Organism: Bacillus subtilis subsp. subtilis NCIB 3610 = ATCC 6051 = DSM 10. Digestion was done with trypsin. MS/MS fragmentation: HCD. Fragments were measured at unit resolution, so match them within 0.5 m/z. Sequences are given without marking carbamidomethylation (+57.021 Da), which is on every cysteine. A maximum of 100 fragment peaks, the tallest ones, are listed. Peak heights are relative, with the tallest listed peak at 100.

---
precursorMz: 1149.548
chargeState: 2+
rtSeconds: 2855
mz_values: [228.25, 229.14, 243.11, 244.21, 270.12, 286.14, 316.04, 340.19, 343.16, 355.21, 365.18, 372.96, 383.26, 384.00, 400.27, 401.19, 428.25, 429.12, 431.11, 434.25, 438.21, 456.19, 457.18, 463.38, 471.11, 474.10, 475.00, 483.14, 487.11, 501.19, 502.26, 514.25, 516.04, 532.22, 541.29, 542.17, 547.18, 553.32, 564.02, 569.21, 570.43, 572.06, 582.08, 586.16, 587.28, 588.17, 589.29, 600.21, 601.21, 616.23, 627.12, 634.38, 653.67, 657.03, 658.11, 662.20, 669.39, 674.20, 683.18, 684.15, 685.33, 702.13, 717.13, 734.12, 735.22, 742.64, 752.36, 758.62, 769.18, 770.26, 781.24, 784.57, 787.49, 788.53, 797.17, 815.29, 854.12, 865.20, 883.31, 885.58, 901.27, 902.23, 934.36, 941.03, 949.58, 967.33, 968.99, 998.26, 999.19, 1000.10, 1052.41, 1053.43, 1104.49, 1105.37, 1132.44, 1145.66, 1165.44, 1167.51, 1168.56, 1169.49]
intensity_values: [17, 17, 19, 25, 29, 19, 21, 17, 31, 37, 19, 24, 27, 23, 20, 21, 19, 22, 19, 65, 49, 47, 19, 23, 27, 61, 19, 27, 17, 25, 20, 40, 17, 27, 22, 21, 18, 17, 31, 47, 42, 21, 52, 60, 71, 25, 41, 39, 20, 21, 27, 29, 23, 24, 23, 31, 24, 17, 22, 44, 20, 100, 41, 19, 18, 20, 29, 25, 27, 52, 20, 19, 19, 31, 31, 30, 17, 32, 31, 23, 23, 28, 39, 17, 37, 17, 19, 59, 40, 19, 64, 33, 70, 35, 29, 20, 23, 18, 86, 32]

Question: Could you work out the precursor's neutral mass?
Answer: Result 2297.081 Da; calc: (m/z − 1.00728) × 2.

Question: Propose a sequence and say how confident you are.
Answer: LGTSDLDISEVGLGCM[Oxidation]SLGTEK
Est. probability: 99%

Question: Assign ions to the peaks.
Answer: b7 = 702.13, y11 = 1168.56, b6 = 587.28, y4 = 434.25, b5 = 474.10, y9 = 998.26, b6-18 = 569.21, b5-18 = 456.19, y9 13C = 999.19, y11 13C = 1169.49, b8 = 815.29, y6 = 634.38, b9 = 902.23, b6 13C = 588.17, a3 = 244.21, y6-18 = 616.23, y7 = 781.24, b5 13C = 475.00, b5-18 13C = 457.18, y5 = 547.18, a7 = 674.20

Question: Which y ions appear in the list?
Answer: y4, y5, y6, y7, y9 and y11.

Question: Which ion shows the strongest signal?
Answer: That's b7 at m/z 702.13, in other words the first 7 residues (LGTSDLD), charge 1+.

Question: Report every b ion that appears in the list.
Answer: b5, b6, b7, b8 and b9.

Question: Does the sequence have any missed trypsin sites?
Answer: No missed cleavages.